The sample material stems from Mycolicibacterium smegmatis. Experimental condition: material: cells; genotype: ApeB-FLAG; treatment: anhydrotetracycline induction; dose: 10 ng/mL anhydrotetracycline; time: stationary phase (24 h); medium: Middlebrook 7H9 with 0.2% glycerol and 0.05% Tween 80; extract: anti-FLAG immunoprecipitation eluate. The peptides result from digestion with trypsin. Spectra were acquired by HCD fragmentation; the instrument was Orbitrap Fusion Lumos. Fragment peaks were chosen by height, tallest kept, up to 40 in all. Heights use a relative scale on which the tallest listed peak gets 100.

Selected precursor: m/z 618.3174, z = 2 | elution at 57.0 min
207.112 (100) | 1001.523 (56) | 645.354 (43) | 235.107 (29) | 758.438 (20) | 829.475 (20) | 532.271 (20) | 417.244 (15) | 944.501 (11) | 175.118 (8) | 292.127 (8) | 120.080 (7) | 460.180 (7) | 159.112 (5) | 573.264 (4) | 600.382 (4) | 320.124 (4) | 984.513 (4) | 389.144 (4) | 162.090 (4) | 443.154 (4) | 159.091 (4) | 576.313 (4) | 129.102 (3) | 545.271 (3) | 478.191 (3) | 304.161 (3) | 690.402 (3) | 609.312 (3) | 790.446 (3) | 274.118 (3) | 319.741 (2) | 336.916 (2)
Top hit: SFGDALLDLER [99%]
Calculated mass: 1234.6194 Da
Precursor mass error: +0.7 ppm
Share of listed intensity explained: 89%
Source protein: Lipolytic enzyme, G-D-S-L (MSMEI_3594, I7G3D5)
Position in protein: 91-101
Species: Mycolicibacterium smegmatis
Residues the ladder does not order: S1-F2
Ion assignments: a_2 at 207.112, y_9 at 1001.523, y_5 at 645.354, b_2 at 235.107, y_6 at 758.438, y_7 at 829.475, y_4 at 532.271, y_3 at 417.244, y_8 at 944.501, y_1 at 175.118, b_3 at 292.127, imm F at 120.080, b_5-18 at 460.180, b_6-18 at 573.264, internal FGD at 320.124, b_4-18 at 389.144, b_5 at 478.191, y_2 at 304.161, p-18^2+ at 609.312, b_3-18 at 274.118